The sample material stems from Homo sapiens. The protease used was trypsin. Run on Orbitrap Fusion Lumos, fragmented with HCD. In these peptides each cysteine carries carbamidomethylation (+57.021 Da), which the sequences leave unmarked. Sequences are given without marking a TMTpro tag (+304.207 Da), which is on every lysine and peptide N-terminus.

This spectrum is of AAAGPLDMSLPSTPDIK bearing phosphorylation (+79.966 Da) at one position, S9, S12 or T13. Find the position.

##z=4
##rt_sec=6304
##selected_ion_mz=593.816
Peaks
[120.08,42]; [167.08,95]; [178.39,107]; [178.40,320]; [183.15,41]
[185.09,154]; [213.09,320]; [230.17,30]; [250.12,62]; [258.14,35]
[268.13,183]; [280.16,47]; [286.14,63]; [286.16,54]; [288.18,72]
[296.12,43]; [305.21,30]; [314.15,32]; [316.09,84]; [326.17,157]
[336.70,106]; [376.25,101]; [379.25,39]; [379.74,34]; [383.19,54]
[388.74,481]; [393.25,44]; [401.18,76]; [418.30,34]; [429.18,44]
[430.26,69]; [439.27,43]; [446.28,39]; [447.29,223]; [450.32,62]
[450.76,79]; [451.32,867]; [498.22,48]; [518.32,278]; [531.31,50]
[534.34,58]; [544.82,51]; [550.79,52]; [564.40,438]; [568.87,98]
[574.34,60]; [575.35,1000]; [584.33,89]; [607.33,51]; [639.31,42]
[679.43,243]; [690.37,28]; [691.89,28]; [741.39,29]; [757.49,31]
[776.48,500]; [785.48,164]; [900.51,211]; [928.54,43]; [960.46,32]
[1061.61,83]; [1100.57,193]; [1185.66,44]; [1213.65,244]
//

It is on S9, making the peptide AAAGPLDMS(+79.97)LPSTPDIK. On the basis of y7(2+) at 531.31 and y7 at 1061.61, the site that fits is S9, not S12. S9, not T13, is consistent with y5(2+) at 439.27, y7(2+) at 531.31 and y7 at 1061.61.

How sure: confident, 99%
Marked peaks: 167.08 (int. PS-H2O), 185.09 (int. PS), 213.09 (int. PD), 268.13 (int. PST-H2O), 286.14 (int. PST), 305.21 (intact tag), 326.17 (int. PLD), 376.25 (b1), 379.74 (y4-H2O(2+)), 383.19 (int. GPLD), 388.74 (y4(2+)), 430.26 (y5-H2O(2+)), 439.27 (y5(2+)), 447.29 (b2), 451.32 (y1), 498.22 (int. PSTPD), 518.32 (b3), 531.31 (y7(2+)), 564.40 (y2), 575.35 (b4), 679.43 (y3), 757.49 (a6), 776.48 (y4), 785.48 (b6), 900.51 (b7), 1061.61 (y7), 1100.57 (b9-H3PO4), 1213.65 (b10-H3PO4)